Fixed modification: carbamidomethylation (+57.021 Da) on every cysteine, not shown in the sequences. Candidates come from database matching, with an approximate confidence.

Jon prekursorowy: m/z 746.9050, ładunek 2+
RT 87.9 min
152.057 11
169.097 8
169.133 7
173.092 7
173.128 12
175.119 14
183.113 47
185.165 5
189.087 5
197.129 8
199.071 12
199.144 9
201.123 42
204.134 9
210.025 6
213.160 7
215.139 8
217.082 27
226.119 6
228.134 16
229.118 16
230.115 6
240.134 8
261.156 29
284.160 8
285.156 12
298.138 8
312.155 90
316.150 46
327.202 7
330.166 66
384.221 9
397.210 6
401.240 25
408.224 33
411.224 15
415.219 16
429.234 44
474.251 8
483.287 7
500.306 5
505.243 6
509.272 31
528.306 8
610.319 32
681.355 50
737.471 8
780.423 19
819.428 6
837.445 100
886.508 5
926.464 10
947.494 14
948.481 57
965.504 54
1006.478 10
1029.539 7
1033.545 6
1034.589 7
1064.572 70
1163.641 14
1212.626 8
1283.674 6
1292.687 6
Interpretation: LSEVVQGVATTFGGK, probability 0.99
Calculated mass: 1491.7933 Da
Share of listed intensity explained: 85%
Cleavages seen: 12 of 14
Protein match: Amidohydrolase family protein (SPO2810, Q5LPN8)
Residues: 276-290
Residues whose order the peaks leave open: L1-S2, G14-K15
Assignments: y2 (204.134), y3 (261.156), y4 (408.224), y5 (509.272), y6 (610.319), y7 (681.355), y8 (780.423), y9 (837.445), y10 (965.504), y11 (1064.572), y12 (1163.641), y13 (1292.687), b2 (201.123), b3 (330.166), b4 (429.234), b5 (528.306), y9-H2O (819.428), y10-H2O (947.494), y10-NH3 (948.481), y10-H2O++ (474.251), b2-H2O (183.113), b3-H2O (312.155), b4-H2O (411.224), a2 (173.128), a4 (401.240), a5 (500.306), internal-AT (173.092), internal-SE-CO (189.087), internal-SE-H2O (199.071), internal-VV (199.144), internal-SE (217.082), internal-VQ (228.134), internal-EV (229.118), internal-VQG (285.156), internal-SEV-H2O (298.138), internal-SEV (316.150), internal-VVQ (327.202), internal-VVQG (384.221), internal-SEVV (415.219)

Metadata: The study's record names Alteromonas macleodii and Ruegeria pomeroyi DSS-3. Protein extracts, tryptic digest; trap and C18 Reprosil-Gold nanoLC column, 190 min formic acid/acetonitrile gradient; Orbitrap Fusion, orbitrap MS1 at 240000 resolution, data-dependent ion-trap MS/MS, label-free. Experimental condition: strain: DSS-3; material: cells; medium: glucose + acetate. The protease used was trypsin. Acquisition instrument: Orbitrap Fusion.